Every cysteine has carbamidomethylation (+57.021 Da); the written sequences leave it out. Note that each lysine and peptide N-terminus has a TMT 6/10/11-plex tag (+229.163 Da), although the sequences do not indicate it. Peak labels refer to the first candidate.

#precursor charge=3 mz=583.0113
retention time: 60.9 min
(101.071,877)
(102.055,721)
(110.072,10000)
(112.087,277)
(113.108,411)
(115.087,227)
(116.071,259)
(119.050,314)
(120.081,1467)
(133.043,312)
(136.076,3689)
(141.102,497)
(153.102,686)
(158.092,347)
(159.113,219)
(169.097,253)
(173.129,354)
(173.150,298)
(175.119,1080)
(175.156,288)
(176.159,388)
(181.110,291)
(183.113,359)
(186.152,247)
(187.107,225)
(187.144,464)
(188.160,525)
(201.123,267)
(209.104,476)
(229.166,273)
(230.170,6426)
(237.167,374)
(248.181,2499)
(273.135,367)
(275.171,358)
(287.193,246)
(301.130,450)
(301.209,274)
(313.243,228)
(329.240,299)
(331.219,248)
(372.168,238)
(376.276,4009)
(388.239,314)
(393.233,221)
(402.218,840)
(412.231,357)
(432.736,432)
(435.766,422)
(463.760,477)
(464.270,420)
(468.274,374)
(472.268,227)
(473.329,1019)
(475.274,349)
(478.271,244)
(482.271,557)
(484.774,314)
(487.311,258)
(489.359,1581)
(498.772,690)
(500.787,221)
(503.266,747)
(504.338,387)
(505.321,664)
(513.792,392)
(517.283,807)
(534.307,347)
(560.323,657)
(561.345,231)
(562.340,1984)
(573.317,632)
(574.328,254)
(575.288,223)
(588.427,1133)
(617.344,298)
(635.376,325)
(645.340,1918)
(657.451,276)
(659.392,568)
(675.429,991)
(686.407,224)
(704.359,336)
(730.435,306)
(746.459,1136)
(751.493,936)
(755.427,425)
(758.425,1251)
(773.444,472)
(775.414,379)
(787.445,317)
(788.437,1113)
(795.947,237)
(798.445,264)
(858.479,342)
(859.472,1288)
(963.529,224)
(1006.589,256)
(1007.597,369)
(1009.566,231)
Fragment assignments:
imm Q 101.071
imm H 110.072
imm Y 136.076
cleaved tag 230.170
b1 331.219
internal AHY 372.168
y1 376.276
y2 489.359
b7^2+ 498.772
b3 560.323
y3 588.427
b4 659.392
y4 751.493
b5 788.437
b6 859.472
Ranked matches:
1. TQTVQ(deam)AHYVLK (confidence 0.99)
Modified residues: deamidation on Q5
Calculated monoisotopic mass: 1746.0082 Da
Neutral mass: 1746.012 Da
Order not fixed by the main ion series: Q2-T3

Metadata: Sample origin: Bos taurus. Sample conditions: material: serum. Digestion protease: trypsin. Mass spectrometer: Q Exactive.